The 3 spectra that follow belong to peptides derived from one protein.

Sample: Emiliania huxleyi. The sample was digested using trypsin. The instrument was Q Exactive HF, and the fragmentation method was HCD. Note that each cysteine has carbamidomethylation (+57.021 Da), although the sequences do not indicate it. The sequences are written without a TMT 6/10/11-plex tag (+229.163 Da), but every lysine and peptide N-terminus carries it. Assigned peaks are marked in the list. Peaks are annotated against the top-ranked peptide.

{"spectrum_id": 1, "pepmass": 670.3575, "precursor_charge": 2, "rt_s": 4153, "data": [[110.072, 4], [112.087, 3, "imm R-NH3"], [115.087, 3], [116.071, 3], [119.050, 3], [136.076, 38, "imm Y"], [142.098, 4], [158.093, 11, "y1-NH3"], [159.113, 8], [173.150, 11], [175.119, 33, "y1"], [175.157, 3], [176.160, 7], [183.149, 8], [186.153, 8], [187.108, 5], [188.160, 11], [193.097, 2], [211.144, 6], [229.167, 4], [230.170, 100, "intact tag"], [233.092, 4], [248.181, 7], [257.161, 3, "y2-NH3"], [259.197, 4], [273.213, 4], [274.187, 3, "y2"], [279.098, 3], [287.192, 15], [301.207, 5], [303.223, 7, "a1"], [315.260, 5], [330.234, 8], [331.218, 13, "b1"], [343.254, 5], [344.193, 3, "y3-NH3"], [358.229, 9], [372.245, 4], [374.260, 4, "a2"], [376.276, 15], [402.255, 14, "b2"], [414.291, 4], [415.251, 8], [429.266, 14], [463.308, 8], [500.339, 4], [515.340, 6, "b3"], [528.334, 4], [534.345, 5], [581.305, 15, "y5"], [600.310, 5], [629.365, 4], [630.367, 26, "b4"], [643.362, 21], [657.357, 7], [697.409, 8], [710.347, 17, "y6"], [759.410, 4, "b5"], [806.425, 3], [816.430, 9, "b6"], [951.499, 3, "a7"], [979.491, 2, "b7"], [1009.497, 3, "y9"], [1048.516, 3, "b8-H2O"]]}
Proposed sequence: TALDEGYSVR
Match confidence: high
Probably mixed in: GAGLDYASK/2 at m/z 670.39, with b2 358.229, y1 376.276, b3 415.251, y2 463.308, b4 528.334, y3 534.345, b5 643.362, y4 697.409, b6 806.425

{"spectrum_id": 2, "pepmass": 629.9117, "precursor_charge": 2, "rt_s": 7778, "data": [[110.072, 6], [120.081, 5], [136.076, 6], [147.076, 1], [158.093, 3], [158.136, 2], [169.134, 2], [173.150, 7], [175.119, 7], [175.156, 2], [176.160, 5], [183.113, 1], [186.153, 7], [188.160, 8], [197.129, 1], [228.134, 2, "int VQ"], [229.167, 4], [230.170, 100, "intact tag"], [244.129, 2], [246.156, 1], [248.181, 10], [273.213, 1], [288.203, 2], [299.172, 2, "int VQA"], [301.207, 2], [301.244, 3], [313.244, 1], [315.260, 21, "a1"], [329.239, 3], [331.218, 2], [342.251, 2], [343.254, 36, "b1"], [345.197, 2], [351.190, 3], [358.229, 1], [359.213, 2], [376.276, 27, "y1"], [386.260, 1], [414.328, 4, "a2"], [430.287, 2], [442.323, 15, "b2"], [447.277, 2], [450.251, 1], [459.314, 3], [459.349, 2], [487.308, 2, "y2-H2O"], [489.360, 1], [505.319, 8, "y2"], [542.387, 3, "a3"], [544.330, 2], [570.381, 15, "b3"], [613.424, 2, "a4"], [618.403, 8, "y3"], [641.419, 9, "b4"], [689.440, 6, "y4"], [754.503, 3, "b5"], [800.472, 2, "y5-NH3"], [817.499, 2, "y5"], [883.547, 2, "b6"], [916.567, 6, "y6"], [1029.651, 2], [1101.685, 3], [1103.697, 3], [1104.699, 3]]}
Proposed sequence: LVQALEK
Match confidence: high

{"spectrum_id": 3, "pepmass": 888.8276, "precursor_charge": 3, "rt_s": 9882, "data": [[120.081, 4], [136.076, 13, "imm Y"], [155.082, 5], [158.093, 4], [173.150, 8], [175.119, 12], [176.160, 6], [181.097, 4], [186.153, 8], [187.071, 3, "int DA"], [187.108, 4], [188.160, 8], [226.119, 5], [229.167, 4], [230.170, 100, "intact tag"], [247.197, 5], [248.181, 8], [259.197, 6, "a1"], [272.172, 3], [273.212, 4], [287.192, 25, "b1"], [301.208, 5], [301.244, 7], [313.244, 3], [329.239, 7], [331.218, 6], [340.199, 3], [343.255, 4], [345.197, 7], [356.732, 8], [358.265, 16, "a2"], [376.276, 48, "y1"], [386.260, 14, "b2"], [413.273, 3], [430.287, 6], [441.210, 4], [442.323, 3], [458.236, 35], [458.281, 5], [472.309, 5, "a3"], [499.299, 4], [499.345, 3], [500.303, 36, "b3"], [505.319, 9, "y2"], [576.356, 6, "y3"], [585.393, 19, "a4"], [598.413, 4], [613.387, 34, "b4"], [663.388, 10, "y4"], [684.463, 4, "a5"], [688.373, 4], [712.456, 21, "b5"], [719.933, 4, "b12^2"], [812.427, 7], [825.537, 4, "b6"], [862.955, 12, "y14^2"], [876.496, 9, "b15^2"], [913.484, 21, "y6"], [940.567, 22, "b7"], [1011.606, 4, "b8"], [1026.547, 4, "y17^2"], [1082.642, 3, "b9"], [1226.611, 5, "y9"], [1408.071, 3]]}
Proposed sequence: GVNIVIDAATVRPTDSYSAEK
Match confidence: high

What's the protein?
Hypothetical chloroplast RF39 (ycf39, Q4G340).

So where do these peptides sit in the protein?
TALDEGYSVR (19-28), GVNIVIDAATVRPTDSYSAEK (64-84), LVQALEK (128-134).

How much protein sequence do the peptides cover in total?
Sequence coverage is 12% (38 of 306 residues).